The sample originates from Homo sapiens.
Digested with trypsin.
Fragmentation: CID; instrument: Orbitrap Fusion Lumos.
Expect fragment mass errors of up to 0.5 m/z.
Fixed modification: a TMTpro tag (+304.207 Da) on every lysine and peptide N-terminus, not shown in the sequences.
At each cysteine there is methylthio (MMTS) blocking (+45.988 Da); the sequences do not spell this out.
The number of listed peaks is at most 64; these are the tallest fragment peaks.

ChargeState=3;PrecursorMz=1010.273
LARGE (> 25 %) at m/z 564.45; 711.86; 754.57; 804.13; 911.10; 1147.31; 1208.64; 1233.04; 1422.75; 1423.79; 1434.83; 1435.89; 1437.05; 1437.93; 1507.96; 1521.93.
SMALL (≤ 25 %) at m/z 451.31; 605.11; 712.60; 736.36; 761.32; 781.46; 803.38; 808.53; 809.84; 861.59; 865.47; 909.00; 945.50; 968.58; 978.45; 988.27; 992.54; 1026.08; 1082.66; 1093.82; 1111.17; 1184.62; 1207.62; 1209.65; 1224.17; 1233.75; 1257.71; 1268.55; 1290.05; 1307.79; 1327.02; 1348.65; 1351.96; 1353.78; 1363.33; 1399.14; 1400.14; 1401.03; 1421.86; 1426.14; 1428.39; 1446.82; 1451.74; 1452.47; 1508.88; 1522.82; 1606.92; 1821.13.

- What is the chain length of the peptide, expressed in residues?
  17 residues in total.

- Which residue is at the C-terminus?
  Lysine, written K.

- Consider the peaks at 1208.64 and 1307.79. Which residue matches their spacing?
  The peaks are 99.15 apart, matching valine (V) with residue mass 99.07.

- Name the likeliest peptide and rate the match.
  AKGEVDVDVPKLEGDLK
P(correct): 99%

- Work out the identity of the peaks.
  451.31 y1, 564.45 y2, 605.11 b6++, 711.86 b8++, 736.36 y4, 754.57 y8++, 761.32 b9++, 804.13 y9++, 808.53 b2, 809.84 b10++, 861.59 y10++, 865.47 y5 or b3, 911.10 y11++, 968.58 y12++, 978.45 y6, 1026.08 b11++, 1082.66 y14++ or b12++, 1093.82 b5, 1111.17 y15++, 1147.31 b13++, 1208.64 b6, 1209.65 b6 iso1, 1224.17 b15-H2O++, 1233.04 b15++, 1290.05 b16++, 1307.79 b7, 1422.75 b8, 1423.79 b8 iso1, 1507.96 y8, 1508.88 y8 iso1, 1521.93 b9, 1522.82 b9 iso1, 1606.92 y9, 1821.13 y11

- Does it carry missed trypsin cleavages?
  Yes; the enzyme missed 2, after K2 and K11.

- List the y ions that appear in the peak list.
  y1, y2, y4, y6, y8, y9, y10, y11, y12 and y15.

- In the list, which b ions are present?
  b2, b5, b6, b7, b8, b9, b10, b11, b13, b15 and b16.

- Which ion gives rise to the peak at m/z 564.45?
  m/z 564.45, ion y2, the last 2 residues (LK), charge 1+.